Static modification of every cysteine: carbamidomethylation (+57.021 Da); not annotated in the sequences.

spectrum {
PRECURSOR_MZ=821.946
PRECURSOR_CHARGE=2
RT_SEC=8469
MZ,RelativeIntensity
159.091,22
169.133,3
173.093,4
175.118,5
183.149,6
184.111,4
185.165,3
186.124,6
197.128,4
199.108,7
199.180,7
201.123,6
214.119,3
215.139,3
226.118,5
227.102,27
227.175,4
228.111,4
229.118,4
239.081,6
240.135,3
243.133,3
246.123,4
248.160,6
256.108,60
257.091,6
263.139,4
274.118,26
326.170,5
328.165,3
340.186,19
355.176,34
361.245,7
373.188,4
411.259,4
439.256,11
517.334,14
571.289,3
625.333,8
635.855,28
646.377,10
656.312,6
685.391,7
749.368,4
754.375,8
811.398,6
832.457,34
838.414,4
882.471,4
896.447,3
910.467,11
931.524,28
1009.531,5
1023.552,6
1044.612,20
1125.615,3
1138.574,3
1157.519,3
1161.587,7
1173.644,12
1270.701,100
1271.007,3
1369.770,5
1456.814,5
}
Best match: WSVPEIVWEGVLTK (confidence 99%)
Mods: none
Chemical formula: C79H119N17O21
Intensity explained: 77%
Cleavages seen: 11 of 13
From protein: Oxidoreductase molybdopterin-binding domain-containing protein (aq_979, O67107)
Protein's organism: Aquifex aeolicus
Order taken from the database: G10-V11, T13-K14
Peak labels: {"imm. W": 159.091, "internal-VP-CO": 169.133, "internal-VP": 197.128, "internal-PE-CO": 199.108, "internal-LT": 215.139, "internal-PE": 227.102, "internal-EI": 243.133, "a2": 246.123, "y2": 248.160, "b2-H2O": 256.108, "b2": 274.118, "internal-VPE": 326.170, "internal-PEI": 340.186, "b3-H2O": 355.176, "y3": 361.245, "b3": 373.188, "internal-VPEI": 439.256, "y5": 517.334, "internal-PEIVW": 625.333, "y11++": 635.855, "y6": 646.377, "y12++": 685.391, "internal-PEIVWE": 754.375, "y7": 832.457, "y8": 931.524, "y9": 1044.612, "y10": 1173.644, "y11": 1270.701, "y12": 1369.770, "y13": 1456.814}

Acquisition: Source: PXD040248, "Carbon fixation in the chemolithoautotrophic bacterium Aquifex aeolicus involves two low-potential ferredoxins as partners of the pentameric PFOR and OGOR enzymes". The origin of the sample is Aquifex aeolicus. The sample: strain: VF5; material: cells; medium: SME mineral medium with H2/CO2 and thiosulfate; time: late exponential phase; extract: soluble fraction. The digesting enzyme was trypsin. Mass spectrometer Q Exactive, fragmentation HCD.